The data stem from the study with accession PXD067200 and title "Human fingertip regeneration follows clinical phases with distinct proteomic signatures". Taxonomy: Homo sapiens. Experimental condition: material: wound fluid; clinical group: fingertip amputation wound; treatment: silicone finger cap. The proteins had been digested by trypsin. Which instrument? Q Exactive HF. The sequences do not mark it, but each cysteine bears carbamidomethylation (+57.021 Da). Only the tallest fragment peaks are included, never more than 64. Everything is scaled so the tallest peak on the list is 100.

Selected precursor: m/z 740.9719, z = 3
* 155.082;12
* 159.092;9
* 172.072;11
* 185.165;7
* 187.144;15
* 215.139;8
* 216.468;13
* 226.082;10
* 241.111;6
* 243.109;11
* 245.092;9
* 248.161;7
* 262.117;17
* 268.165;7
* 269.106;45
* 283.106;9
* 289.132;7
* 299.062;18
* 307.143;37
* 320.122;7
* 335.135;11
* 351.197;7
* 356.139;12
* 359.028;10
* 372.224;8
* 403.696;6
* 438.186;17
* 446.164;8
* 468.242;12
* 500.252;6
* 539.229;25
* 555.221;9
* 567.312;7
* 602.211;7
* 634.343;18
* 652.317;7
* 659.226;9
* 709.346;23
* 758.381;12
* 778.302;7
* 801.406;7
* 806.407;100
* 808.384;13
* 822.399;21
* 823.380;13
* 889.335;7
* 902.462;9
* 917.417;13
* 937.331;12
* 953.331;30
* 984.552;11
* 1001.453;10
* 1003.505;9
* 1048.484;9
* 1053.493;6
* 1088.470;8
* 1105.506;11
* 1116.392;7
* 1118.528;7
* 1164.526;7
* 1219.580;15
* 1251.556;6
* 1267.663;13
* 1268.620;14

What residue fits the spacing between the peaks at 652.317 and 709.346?
Measured gap 57.029 versus residue mass 57.021: a match to glycine (G).

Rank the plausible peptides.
{"MHSMN(deam)GFM(ox)YGNQPGLTMCK": "95%"}

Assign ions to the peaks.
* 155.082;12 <?>
* 159.092;9 <?>
* 172.072;11 <?>
* 185.165;7 <?>
* 187.144;15 <?>
* 215.139;8 <?>
* 216.468;13 <?>
* 226.082;10 <?>
* 241.111;6 <a2>
* 243.109;11 <?>
* 245.092;9 <?>
* 248.161;7 <?>
* 262.117;17 <?>
* 268.165;7 <int(PGL)>
* 269.106;45 <b2>
* 283.106;9 <?>
* 289.132;7 <y2-H2O>
* 299.062;18 <?>
* 307.143;37 <y2>
* 320.122;7 <int(N(deam)GF)>
* 335.135;11 <int(YGN)>
* 351.197;7 <?>
* 356.139;12 <b3>
* 359.028;10 <?>
* 372.224;8 <?>
* 403.696;6 <y7^2+>
* 438.186;17 <y3>
* 446.164;8 <?>
* 468.242;12 <?>
* 500.252;6 <int(PGLTM)>
* 539.229;25 <y4>
* 555.221;9 <?>
* 567.312;7 <?>
* 602.211;7 <b5>
* 634.343;18 <?>
* 652.317;7 <y5>
* 659.226;9 <b6>
* 709.346;23 <y6>
* 758.381;12 <?>
* 778.302;7 <?>
* 801.406;7 <?>
* 806.407;100 <?>
* 808.384;13 <?>
* 822.399;21 <?>
* 823.380;13 <?>
* 889.335;7 <b8-CH4SO>
* 902.462;9 <?>
* 917.417;13 <y8-NH3>
* 937.331;12 <?>
* 953.331;30 <b8>
* 984.552;11 <?>
* 1001.453;10 <?>
* 1003.505;9 <?>
* 1048.484;9 <y9>
* 1053.493;6 <?>
* 1088.470;8 <y10-NH3>
* 1105.506;11 <y10>
* 1116.392;7 <b9>
* 1118.528;7 <?>
* 1164.526;7 <?>
* 1219.580;15 <?>
* 1251.556;6 <y11-NH3>
* 1267.663;13 <?>
* 1268.620;14 <?>